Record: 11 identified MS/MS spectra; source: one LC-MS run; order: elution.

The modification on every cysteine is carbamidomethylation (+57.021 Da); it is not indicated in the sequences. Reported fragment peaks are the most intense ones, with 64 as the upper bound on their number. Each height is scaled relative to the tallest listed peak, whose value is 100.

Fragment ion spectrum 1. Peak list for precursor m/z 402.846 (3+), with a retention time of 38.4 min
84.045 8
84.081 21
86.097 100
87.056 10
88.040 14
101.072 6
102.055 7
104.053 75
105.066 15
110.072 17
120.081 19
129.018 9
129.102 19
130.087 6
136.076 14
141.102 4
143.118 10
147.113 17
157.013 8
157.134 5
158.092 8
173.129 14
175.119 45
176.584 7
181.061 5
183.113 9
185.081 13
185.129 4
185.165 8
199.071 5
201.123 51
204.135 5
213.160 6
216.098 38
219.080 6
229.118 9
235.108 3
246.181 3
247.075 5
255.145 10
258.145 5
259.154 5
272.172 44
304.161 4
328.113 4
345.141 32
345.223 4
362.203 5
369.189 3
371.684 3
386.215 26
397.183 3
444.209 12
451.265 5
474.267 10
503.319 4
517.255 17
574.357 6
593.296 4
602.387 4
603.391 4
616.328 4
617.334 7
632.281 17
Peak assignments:
84.05	imm E-H2O
87.06	imm N
88.04	imm D
101.07	imm Q
102.06	imm E
104.05	imm M
158.09	y1-NH3
175.12	y1
199.07	b2-NH3
216.10	b2
255.15	y2-NH3
272.17	y2
328.11	b3-NH3
345.14	b3
369.19	y3-NH3
386.22	y3
444.21	b4
517.26	y4
632.28	y5
Likeliest peptide: SQEVMDMNPR
Assignment confidence: 99%
Matched intensity: 44% | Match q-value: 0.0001 | Residues whose order the peaks leave open: S1-Q2

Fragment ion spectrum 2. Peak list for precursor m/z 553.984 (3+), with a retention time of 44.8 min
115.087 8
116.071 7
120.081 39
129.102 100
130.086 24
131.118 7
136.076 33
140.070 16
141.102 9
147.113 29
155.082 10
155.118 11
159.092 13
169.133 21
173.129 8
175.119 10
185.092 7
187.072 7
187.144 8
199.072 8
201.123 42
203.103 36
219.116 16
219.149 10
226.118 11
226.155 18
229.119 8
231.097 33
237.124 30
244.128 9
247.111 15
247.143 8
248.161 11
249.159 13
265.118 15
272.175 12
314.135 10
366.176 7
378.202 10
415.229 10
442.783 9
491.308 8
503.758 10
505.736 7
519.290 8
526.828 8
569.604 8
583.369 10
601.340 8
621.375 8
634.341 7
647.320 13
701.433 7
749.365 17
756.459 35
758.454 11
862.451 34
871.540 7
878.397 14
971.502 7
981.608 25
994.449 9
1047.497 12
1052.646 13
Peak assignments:
116.07	y2-NH3^2
129.10	y1-H2O
130.09	y1-NH3
136.08	imm Y
147.11	y1
203.10	a2
231.10	b2
248.16	y2
314.14	b3-H2O
378.20	TYI internal
442.78	y8^2
491.31	y9^2
526.83	y10^2
583.37	y11^2
621.38	PKPQAV internal
756.46	y7
981.61	y9
1052.65	y10
Likeliest peptide: TETYIAPKPQAVITK
Assignment confidence: 99%
Matched intensity: 41% | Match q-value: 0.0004 | Residues whose order the peaks leave open: T1-E2, T3-Y4, P9-I13

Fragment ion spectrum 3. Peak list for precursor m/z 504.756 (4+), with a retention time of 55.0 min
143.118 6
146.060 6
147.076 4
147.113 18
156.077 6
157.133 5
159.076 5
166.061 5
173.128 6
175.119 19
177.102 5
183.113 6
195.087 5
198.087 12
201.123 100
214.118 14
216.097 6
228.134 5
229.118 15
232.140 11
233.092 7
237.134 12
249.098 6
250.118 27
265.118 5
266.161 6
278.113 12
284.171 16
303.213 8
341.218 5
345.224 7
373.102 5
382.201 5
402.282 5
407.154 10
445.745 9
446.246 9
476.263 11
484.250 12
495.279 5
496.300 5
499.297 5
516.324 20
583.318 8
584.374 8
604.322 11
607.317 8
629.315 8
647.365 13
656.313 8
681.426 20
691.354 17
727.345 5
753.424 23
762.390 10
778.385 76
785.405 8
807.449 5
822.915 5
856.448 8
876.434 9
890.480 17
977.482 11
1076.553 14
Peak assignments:
175.12	y1
214.12	b3
303.21	y2
402.28	y3
499.30	y4-NH3
516.32	y4
647.37	y5
762.39	y6
785.41	y13-H2O^2
822.92	y14^2
876.43	y7
977.48	y8
1076.55	y9
Likeliest peptide: GGVASGFQHVVTNDMNVKR
Assignment confidence: 99%
Matched intensity: 18% | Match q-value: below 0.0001 | Residues whose order the peaks leave open: G1-V3, A4-S5, G6-V10

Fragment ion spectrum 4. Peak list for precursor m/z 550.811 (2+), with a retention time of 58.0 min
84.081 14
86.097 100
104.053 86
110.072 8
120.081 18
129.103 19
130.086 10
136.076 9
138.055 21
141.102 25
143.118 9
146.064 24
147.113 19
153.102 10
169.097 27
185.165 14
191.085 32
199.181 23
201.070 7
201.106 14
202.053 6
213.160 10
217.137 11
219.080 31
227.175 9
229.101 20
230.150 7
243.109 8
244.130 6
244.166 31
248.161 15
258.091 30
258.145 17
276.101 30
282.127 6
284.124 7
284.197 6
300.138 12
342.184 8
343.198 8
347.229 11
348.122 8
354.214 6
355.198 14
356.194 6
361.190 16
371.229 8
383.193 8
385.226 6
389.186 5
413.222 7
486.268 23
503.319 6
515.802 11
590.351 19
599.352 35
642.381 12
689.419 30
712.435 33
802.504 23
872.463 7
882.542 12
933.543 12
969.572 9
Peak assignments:
84.08	imm K-NH3
86.10	imm L/I
104.05	imm M
129.10	y1-H2O
130.09	y1-NH3
147.11	y1
191.09	a2
201.07	b2-H2O
219.08	b2
284.20	AVI internal
356.19	IQN internal
361.19	a4
389.19	b4
599.35	y5
712.44	y6
882.54	y8
Likeliest peptide: M[Oxidation]AAVIQNPLK
Assignment confidence: 90%
Matched intensity: 39% | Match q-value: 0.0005 | Residues whose order the peaks leave open: M1-A2, A3-V4, Q6-L9

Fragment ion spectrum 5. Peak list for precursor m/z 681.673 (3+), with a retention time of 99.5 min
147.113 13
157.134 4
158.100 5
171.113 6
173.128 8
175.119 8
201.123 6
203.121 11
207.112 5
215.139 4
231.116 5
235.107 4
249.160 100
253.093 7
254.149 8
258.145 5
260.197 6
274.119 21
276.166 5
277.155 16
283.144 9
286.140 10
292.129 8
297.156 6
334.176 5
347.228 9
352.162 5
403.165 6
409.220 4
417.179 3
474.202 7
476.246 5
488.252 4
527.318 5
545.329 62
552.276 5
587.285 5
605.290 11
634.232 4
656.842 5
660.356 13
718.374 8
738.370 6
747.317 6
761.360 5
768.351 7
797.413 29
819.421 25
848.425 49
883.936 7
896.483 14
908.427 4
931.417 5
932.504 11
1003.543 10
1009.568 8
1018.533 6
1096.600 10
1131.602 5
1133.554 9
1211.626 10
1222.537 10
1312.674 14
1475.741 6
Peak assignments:
147.11	y1
171.11	LG internal
173.13	SL-CO internal
201.12	SL internal
207.11	SF-CO internal
235.11	SF internal
249.16	a2
253.09	HD internal
258.15	LGS internal
260.20	y2
274.12	GSF-H2O internal
277.16	b2
286.14	PTS internal
292.13	GSF internal
334.18	b3
347.23	y3
352.16	VHD internal
527.32	y5-H2O
545.33	y5
656.84	y12^2
660.36	y6
738.37	y13^2
797.41	y7
883.94	y16^2
896.48	y8
1009.57	y9
1096.60	y10
1211.63	y11
1312.67	y12
1475.74	y13
Likeliest peptide: YLGSFYTDSLVHDPTSLK
Assignment confidence: 99%
Matched intensity: 60% | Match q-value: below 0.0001 | Residues whose order the peaks leave open: Y1-L2, S4-F5, P14-T15

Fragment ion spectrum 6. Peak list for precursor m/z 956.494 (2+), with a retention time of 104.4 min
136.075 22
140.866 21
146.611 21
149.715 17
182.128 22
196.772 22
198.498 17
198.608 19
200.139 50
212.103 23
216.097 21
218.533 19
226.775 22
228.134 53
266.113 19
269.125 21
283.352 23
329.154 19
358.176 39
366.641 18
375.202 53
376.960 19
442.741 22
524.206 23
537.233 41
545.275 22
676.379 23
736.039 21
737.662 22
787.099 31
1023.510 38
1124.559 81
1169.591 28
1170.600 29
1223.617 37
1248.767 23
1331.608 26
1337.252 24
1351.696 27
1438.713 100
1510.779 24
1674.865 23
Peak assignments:
200.14	a2
228.13	b2
358.18	b3-NH3
375.20	b3
1023.51	y8
1124.56	y9
1223.62	y10
1351.70	y11
1438.71	y12
Likeliest peptide: QVFVSQVTTETEFLQR
Assignment confidence: 90%
Matched intensity: 39% | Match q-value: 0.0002 | Residues whose order the peaks leave open: Q1-V2, T9-R16

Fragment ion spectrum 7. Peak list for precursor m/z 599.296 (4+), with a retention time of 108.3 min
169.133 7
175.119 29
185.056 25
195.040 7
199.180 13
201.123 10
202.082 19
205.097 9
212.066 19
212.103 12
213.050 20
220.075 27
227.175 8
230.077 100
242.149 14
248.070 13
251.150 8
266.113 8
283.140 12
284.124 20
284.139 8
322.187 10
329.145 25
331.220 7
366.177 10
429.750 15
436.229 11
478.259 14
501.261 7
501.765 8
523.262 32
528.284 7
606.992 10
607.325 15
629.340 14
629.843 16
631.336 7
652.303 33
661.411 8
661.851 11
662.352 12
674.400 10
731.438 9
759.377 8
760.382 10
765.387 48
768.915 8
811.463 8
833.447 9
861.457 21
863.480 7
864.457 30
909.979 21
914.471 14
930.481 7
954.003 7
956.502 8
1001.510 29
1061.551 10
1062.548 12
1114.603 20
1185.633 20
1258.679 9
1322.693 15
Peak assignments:
175.12	y1
202.08	a2
205.10	GF internal
212.07	b2-H2O
212.10	PGG internal
213.05	b2-NH3
220.08	CS-CO internal
230.08	b2
248.07	CS internal
251.15	IH internal
283.14	PGGA internal
322.19	y2
329.15	b3
436.23	y4
501.26	y9^2
501.77	y9^2 13C
523.26	y5
606.99	y18^3
607.33	y18^3 13C
652.30	y6
661.85	y12^2
662.35	y12^2 13C
760.38	y22^3
765.39	y7
768.92	y14^2
861.46	y17^2
864.46	y8
909.98	y18^2
1001.51	y9
1114.60	y10
1185.63	y11
1322.69	y12
Likeliest peptide: DNVCSPGGATIHALHVLESGGFR
Assignment confidence: 99%
Matched intensity: 66% | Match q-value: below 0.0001 | Residues whose order the peaks leave open: C4-S5, G7-A9, T10-I11

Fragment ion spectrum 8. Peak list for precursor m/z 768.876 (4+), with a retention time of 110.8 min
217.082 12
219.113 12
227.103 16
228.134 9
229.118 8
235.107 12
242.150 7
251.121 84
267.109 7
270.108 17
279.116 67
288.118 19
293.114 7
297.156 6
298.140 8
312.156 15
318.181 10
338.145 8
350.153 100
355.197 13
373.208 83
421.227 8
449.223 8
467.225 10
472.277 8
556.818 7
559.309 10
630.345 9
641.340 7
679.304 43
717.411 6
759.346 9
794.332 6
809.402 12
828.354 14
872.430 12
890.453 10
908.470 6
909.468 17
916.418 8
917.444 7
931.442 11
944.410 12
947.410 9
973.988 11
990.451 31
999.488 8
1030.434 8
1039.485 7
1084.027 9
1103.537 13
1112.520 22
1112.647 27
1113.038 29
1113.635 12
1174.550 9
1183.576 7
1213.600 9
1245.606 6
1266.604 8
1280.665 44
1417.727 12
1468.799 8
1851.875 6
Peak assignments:
217.08	ES internal
219.11	FA internal
227.10	PE internal
228.13	LGG internal
242.15	AVA internal
251.12	a2
267.11	EH internal
270.11	AES-H2O internal
279.12	b2
288.12	AES internal
293.11	YE internal
318.18	FAV internal
338.15	AEH internal
350.15	b3
355.20	y3-H2O
373.21	y3
421.23	a4
449.22	b4
472.28	y4
559.31	y5
630.35	y6
809.40	y15^2
909.47	y17^2
973.99	y18^2
999.49	y9
1084.03	y20^2
1103.54	y21-H2O^2
1280.67	y12
1417.73	y13
Likeliest peptide: MFAVAESLGGYESLAEHPAIMTHASVPEK
Assignment confidence: 99%
Matched intensity: 61% | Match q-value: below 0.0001 | Residues whose order the peaks leave open: M1-F2, A5-G9, G10-Y11, S13-L14, A15-E16, P18-I20, M21-H23, P27-K29

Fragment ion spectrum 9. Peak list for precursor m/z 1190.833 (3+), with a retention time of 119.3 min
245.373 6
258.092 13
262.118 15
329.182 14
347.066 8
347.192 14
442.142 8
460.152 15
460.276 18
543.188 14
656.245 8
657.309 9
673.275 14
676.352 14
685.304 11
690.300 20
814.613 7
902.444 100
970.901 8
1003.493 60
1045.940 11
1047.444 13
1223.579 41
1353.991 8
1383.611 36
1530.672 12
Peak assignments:
258.09	PC internal
262.12	b2
329.18	y3-H2O
347.19	y3
460.15	PCSD internal
460.28	y4
673.28	b6-NH3
676.35	y6
685.30	PESEIE internal
690.30	b6
902.44	y8
1003.49	y9
1045.94	y18^2
1047.44	b9-NH3
1223.58	y11
1383.61	y12
1530.67	y13
Likeliest peptide: NFNAGWCTIGASSNPCSDTFCGYTPESEIEAK
Assignment confidence: 90%
Matched intensity: 85% | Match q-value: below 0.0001 | Residues whose order the peaks leave open: N1-F2, N3-W6, C7-N14, P15-T19, G22-Y23, P25-E26, S27-E28, E30-K32

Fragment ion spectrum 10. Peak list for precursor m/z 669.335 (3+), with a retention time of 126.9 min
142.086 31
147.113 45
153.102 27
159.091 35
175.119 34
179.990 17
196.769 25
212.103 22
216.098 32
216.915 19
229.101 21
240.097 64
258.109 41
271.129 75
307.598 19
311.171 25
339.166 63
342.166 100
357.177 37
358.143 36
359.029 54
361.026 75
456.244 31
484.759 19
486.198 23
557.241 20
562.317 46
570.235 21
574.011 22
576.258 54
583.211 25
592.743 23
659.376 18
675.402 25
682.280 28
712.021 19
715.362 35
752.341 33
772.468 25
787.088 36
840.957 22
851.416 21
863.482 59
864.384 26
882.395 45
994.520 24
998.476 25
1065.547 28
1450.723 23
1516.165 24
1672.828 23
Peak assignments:
147.11	y1
240.10	b2-H2O
258.11	b2
339.17	b3-H2O
357.18	b3
358.14	PME internal
456.24	b4
486.20	PMEQ internal
557.24	PMEQA internal
562.32	y5
675.40	y6
863.48	y8
994.52	y9
Likeliest peptide: EQVVPMEQAMSTLSQSIK
Assignment confidence: 99%
Matched intensity: 30% | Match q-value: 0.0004 | Residues whose order the peaks leave open: E1-Q2, P5-A9, S11-T12, S14-I17

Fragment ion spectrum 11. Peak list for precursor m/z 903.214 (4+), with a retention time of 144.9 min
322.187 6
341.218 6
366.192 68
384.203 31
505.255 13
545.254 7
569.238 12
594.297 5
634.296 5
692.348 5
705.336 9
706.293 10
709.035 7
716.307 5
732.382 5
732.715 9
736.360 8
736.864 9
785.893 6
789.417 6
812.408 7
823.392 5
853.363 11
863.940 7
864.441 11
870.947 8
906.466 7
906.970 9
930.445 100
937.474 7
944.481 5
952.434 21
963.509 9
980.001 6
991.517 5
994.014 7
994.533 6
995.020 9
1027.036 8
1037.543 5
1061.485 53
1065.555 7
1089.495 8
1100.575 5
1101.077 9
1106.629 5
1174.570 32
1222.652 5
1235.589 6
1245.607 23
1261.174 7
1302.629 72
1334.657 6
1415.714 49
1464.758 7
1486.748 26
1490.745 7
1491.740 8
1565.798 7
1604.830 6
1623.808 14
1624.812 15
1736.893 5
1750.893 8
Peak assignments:
322.19	IHA internal
366.19	b3-H2O
384.20	b3
505.26	y4
545.25	b9^2
569.24	PPNME internal
634.30	y5
692.35	b6
705.34	y6
706.29	PPNMEH internal
732.38	b20^3
732.72	b20^3 13C
736.36	b13^2
736.86	b13^2 13C
785.89	b14^2
812.41	y15^2
823.39	b7
863.94	b16^2
864.44	b16^2 13C
930.45	y8
937.47	b17^2
952.43	b8
994.01	b18^2
1061.49	y9
1089.50	b9
1174.57	y10
1245.61	y11
1261.17	y24^2
1302.63	y12
1415.71	y13
1486.75	y14
1623.81	y15
1624.81	y15 13C
1736.89	y16
Likeliest peptide: HVFPPNMEHPTLAVVGFIHALGAIMPQAEMQAR
Assignment confidence: 99%
Matched intensity: 77% | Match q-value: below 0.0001 | Residues whose order the peaks leave open: H1-F3, P4-N6, P10-A13, V15-G16, P26-Q27, M30-R33

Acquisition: Organism: Dicentrarchus labrax. Sample conditions: material: liver; time: 85 days of feeding. The peptides result from digestion with trypsin. Spectra from Q Exactive.